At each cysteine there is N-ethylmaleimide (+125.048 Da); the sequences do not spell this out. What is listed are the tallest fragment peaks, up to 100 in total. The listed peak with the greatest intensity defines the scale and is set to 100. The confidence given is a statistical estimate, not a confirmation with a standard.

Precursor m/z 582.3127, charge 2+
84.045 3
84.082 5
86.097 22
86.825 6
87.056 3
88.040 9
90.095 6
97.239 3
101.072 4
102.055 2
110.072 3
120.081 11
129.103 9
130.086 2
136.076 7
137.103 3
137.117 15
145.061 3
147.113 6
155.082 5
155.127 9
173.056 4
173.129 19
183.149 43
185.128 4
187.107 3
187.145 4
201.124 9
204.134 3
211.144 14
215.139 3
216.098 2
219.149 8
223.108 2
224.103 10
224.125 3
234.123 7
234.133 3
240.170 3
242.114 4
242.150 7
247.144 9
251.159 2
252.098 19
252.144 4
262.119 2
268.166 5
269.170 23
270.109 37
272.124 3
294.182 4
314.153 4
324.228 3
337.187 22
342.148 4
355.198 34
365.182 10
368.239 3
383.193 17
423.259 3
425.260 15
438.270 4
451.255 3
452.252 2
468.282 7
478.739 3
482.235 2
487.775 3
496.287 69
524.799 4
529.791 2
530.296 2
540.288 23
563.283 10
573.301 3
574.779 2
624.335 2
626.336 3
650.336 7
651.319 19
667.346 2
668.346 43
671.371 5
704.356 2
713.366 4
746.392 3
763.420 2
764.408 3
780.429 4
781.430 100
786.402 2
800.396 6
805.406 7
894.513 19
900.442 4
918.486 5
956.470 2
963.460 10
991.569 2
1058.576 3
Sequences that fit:
* DGPILQDGVNK(+8) (99%)
Modified residues: a heavy SILAC label on K11 | Source protein: Succinate dehydrogenase [ubiquinone] flavoprotein subunit, mitochondrial (SdhA, Q94523) | Protein positions: 526-536 | Measured neutral mass: 1162.611 Da
Fragment assignments: immonium Q-NH3 = 84.045 | immonium L/I = 86.097 | immonium N = 87.056 | a(1) = 88.040 | immonium Q = 101.072 | y(1)-H2O = 137.117 | a(2) = 145.061 | int. GP = 155.082 | y(1) = 155.127 | b(2) = 173.056 | int. PI-CO = 183.149 | int. PI = 211.144 | a(3) = 242.114 | int. LQ = 242.150 | y(2)-H2O = 251.159 | b(3)-H2O = 252.098 | y(2)-NH3 = 252.144 | int. GPI = 268.166 | y(2) = 269.170 | b(3) = 270.109 | int. DGV = 272.124 | int. PIL = 324.228 | a(4) = 355.198 | b(4)-H2O = 365.182 | y(3) = 368.239 | b(4) = 383.193 | y(4) = 425.260 | y(9)-NH3 2+ = 487.775 | y(9) 2+ = 496.287 | y(10) 2+ = 524.799 | y(5) = 540.288 | prec-H2O 2+ = 573.301 | b(6) = 624.335 | y(6)-H2O = 650.336 | y(6)-NH3 = 651.319 | y(6) = 668.346 | y(7)-H2O = 763.420 | y(7)-NH3 = 764.408 | y(7) = 781.430 | y(8) = 894.513 | y(9) = 991.569

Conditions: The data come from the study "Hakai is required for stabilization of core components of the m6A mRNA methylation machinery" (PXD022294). Biological source: Drosophila melanogaster. Sample details: strain: S2R+; material: cells; silac mix: Hakai knockdown (heavy) vs lacZ control knockdown (light), forward. Proteins were subjected to digestion with trypsin. Instrument: Q Exactive Plus (fragmentation by HCD).